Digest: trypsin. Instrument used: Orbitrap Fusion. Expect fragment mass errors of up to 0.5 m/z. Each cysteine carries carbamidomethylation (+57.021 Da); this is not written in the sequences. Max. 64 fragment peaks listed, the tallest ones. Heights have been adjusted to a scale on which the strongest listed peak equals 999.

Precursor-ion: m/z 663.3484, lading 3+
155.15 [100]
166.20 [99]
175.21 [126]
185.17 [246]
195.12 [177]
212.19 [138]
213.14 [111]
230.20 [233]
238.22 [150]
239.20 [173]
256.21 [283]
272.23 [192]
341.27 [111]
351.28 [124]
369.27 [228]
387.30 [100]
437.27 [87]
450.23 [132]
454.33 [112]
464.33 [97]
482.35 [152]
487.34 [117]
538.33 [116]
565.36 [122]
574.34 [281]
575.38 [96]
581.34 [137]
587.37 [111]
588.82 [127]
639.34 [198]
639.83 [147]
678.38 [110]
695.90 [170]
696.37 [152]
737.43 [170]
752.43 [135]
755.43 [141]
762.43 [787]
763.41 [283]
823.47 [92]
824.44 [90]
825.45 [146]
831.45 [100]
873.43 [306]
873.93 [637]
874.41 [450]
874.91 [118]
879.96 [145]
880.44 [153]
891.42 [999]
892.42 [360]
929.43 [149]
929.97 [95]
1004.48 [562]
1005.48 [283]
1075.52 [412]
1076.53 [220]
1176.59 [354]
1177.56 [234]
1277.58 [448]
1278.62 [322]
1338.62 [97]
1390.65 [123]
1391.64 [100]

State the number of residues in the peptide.
19 residues in total.

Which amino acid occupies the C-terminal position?
It is arginine (R).

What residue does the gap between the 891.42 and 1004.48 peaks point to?
The gap equals 113.06 and corresponds to leucine or isoleucine (L/I), which has a residue mass of 113.08.

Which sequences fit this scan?
DNPGTLLTTAIETSSSKPR
Assignment confidence: secure, 99%

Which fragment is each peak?
891.42 [y8] | 762.43 [y7] | 1004.48 [y9] | 874.41 [y8-17] | 1277.58 [y12] | 1075.52 [y10] | 892.42 [y8 13C] | 1176.59 [y11] | 1278.62 [y12 13C] | 873.43 [y8-18] | 1005.48 [y9 13C] | 763.41 [y7 13C] | 574.34 [y5] | 1177.56 [y11 13C] | 230.20 [b2] | 1076.53 [y10 13C] | 639.34 [y12^2] | 272.23 [y2] | 695.90 [y13^2] | 880.44 [y17^2] | 752.43 [y14^2] | 588.82 [y11^2] | 175.21 [y1] | 1390.65 [y13] | 487.34 [y4] | 538.33 [y10^2] | 831.45 [y16^2] | 1391.64 [y13 13C] | 464.33 [y13^3] | 575.38 [y5 13C]

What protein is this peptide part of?
Uncharacterized protein (Tery_4163, Q10X55), residues 132 to 150.

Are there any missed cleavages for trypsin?
The peptide contains none.